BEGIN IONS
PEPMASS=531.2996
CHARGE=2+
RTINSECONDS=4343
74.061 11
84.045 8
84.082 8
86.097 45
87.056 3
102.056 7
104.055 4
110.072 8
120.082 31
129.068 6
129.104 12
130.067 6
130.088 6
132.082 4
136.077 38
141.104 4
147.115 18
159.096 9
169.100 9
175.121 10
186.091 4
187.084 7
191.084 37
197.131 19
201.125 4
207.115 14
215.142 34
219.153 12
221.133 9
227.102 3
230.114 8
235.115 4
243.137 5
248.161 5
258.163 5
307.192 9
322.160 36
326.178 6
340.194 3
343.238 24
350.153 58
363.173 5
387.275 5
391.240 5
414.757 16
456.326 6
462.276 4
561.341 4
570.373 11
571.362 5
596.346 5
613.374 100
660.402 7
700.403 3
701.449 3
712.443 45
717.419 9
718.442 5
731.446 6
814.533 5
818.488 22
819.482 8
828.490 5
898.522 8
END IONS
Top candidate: YWVPELVR (0.98)
Modifications: none
Monoisotopic mass: 1060.5706 Da
Intensity explained: 52%
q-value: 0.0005
Species: Homo sapiens
Cleavage: one end was not made by the enzyme
Order not fixed by the main ion series: P4-E5, L6-V7
Matched peaks: 84.045 -> imm. E-H2O, 86.097 -> imm. L/I, 102.056 -> imm. E, 136.077 -> imm. Y, 159.096 -> imm. W, 175.121 -> y1, 197.131 -> internal VP, 215.142 -> internal EL-CO, 243.137 -> internal EL, 307.192 -> y5 2+, 322.160 -> a2, 350.153 -> b2, 387.275 -> y3, 596.346 -> y5-NH3, 613.374 -> y5, 712.443 -> y6, 898.522 -> y7

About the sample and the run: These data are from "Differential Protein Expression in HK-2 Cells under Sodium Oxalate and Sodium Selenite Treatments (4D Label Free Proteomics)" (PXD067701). Organism of origin: Homo sapiens. The sample: strain: HK-2; material: cells. The digesting enzyme was trypsin. Recorded with HCD fragmentation (instrument: Q Exactive).